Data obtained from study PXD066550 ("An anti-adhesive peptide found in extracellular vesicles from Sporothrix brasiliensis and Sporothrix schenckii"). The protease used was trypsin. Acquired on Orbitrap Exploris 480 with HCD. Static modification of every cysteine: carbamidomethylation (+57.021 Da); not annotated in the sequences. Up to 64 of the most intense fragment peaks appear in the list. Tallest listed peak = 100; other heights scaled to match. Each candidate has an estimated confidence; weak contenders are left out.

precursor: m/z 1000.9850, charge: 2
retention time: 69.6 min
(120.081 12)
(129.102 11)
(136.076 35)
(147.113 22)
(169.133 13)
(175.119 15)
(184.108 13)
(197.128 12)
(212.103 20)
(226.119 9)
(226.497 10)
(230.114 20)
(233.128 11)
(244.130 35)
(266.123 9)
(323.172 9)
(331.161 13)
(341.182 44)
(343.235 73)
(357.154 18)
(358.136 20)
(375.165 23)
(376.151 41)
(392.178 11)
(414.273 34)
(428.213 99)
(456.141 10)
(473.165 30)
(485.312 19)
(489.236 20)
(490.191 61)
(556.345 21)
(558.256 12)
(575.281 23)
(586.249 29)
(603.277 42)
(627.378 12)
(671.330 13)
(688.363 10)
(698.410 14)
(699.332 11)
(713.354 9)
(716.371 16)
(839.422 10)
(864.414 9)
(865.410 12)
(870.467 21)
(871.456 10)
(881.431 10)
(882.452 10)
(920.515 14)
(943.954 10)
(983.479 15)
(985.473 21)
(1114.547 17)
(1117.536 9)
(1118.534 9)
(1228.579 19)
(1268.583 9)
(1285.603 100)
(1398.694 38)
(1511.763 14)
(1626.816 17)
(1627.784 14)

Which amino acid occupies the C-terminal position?
Lysine, i.e. K.

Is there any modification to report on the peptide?
Negative.

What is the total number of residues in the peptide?
Its length is 20 residues.

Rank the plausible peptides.
NPYDLLGNEDGDAAAAAPVK
How sure: firm

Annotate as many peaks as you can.
129.102 y_1-H2O | 136.076 immonium Y | 147.113 y_1 | 169.133 internal-PV-CO | 184.108 a_2 | 197.128 internal-PV | 212.103 b_2 | 343.235 y_3 | 357.154 b_3-H2O | 358.136 b_3-NH3 | 375.165 b_3 | 376.151 internal-PYD | 414.273 y_4 | 473.165 b_4-NH3 | 485.312 y_5 | 489.236 internal-PYDL | 490.191 b_4 | 556.345 y_6 | 575.281 a_5 | 586.249 b_5-NH3 | 603.277 b_5 | 627.378 y_7 | 688.363 a_6 | 698.410 y_8 | 699.332 b_6-NH3 | 716.371 b_6 | 870.467 y_10 | 943.954 y_19 2+ | 1114.547 y_12 | 1228.579 y_13 | 1268.583 y_14-NH3 | 1285.603 y_14 | 1398.694 y_15 | 1511.763 y_16 | 1626.816 y_17